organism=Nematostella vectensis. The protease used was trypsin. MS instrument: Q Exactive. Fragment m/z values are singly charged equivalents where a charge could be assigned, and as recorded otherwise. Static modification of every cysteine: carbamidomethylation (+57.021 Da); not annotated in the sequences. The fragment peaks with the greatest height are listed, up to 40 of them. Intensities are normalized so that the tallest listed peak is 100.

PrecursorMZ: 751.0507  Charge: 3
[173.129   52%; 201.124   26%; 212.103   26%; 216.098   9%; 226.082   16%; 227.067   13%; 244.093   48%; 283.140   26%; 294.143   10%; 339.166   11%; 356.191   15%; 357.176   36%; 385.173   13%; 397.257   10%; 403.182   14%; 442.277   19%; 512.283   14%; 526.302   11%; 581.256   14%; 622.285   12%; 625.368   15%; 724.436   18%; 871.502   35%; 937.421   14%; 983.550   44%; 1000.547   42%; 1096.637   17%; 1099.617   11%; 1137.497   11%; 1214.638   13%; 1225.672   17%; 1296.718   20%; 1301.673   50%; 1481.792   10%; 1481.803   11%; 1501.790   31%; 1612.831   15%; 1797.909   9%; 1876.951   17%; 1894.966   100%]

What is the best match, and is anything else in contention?
QDLPNAMNAAEITDKLGLHSL
Confidence in the match: 0.99

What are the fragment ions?
| m/z | ion |
|---|---|
| 201.124 | y2-H2O |
| 212.103 | PN internal |
| 216.098 | a2 |
| 226.082 | b2-H2O |
| 227.067 | b2-NH3 |
| 244.093 | b2 |
| 283.140 | PNA internal |
| 339.166 | b3-H2O |
| 356.191 | y3 |
| 357.176 | b3 |
| 526.302 | y5 |
| 622.285 | b6-NH3 |
| 937.421 | b9-H2O |
| 983.550 | y9 |
| 1096.637 | y10 |
| 1137.497 | b11-H2O |
| 1225.672 | y11 |
| 1296.718 | y12 |
| 1481.792 | y14 |
| 1612.831 | y15 |
| 1797.909 | y17 |
| 1876.951 | y18-H2O |
| 1894.966 | y18 |

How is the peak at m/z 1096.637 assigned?
m/z: 1096.637 | Ion: y10 | Description: the last 10 residues (ITDKLGLHSL), charge 1+

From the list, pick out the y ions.
y3, y5, y9, y10, y11, y12, y14, y15, y17 and y18.

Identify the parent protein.
ADP-ribosylation factor (NEMVEDRAFT_v1g242285, A7S214), residues 128 to 148.